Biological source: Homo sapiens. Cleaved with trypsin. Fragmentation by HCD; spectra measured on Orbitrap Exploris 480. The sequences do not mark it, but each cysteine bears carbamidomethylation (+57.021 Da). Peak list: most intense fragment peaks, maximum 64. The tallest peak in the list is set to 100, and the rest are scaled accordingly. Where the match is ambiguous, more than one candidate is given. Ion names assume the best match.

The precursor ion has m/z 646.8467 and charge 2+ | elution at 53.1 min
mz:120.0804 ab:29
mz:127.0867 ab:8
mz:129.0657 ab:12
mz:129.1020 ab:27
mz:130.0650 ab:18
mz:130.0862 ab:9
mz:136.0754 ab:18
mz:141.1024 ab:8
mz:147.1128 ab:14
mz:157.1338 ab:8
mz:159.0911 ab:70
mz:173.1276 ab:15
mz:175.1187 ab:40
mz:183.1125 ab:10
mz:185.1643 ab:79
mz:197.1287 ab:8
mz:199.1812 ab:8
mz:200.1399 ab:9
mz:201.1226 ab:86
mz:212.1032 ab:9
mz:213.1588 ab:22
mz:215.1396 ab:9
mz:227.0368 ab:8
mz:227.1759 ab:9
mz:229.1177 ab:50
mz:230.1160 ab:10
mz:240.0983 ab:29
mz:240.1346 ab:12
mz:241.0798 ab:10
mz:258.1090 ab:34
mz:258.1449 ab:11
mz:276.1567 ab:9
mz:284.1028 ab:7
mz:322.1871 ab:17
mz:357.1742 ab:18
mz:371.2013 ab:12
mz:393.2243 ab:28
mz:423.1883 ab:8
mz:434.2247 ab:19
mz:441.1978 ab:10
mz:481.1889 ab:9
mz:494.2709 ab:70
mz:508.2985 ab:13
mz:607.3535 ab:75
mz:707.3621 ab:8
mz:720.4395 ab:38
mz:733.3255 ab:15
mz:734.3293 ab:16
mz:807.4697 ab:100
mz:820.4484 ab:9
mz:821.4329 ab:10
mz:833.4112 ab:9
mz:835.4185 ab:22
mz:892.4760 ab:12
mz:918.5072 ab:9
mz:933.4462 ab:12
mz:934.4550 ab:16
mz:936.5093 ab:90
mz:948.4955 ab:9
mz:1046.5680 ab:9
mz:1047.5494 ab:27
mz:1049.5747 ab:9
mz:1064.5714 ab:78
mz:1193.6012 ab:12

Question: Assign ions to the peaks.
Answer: 175.1187 y1 +R; 322.1871 y2 +F; 393.2243 y3 +A; 494.2709 y4 +T; 607.3535 y5 +L; 720.4395 y6 +L; 807.4697 y7 +S; 936.5093 y8 +E; 1064.5714 y9 +Q; 1193.6012 y10 +E; 229.1177 b2 +VE; 357.1742 b3 +Q; 918.5072 y8-H2O; 1046.5680 y9-H2O; 1047.5494 y9-NH3; 201.1226 a2; 197.1287 internal LT-H2O; 199.1812 internal LL-CO; 215.1396 internal LT; 227.1759 internal LL; 240.0983 internal EQ-H2O; 258.1090 internal EQ; 120.0804 immonium F

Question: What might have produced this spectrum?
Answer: VEQESLLTAFR - near certain, 99%

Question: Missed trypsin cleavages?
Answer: It has none.

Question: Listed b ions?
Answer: b2 and b3.